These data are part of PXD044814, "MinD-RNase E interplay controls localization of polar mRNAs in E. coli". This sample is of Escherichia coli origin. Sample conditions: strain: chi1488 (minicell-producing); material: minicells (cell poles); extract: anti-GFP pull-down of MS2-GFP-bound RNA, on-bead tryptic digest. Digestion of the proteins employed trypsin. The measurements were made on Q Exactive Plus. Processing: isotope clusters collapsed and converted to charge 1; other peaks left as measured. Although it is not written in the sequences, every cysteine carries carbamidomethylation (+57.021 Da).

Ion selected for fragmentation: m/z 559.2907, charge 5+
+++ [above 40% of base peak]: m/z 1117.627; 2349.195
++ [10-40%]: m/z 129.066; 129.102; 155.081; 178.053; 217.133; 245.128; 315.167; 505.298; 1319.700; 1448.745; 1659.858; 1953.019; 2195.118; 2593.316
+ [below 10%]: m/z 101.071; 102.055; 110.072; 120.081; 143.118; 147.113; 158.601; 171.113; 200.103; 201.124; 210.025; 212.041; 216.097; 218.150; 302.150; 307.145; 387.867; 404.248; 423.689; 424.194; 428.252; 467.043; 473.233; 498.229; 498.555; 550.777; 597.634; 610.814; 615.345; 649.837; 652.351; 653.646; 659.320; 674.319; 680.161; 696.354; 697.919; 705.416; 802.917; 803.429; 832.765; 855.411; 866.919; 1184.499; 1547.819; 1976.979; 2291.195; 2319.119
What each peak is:
| m/z | ion |
|---|---|
| 147.113 | y1 +K |
| 218.150 | y2 +A |
| 404.248 | y4 +SV |
| 505.298 | y5 +T |
| 705.416 | y7 +SL |
| 1953.019 | y19 |
| 2195.118 | y22 +GAN |
| 2349.195 | y24 +GP |
| 832.765 | y25^3 +F |
| 2593.316 | y26 +P |
| 129.066 | b2 +AG |
| 200.103 | b3 +A |
| 129.102 | y1-H2O |
| 201.124 | y2-NH3 |
| 101.071 | a2 |
| 302.150 | internal-PFG |
| 110.072 | Imm-H |
| 120.081 | Imm-F |
Peptide call: AGAPFGPGANPMHGRDQKGAVASLTSVAK
Certainty: 90%
Other candidates: -
Mods: none | Molecular formula: C120H194N38O37S | Precursor error: -0.6 ppm | Matched intensity: 39% | Backbone bonds with an ion: 11 of 28 | Protein: Formate acetyltransferase 1 (pflB, P09373) | Residues: 626-654 | Protein's organism: Escherichia coli | Neutral mass: 2791.417 Da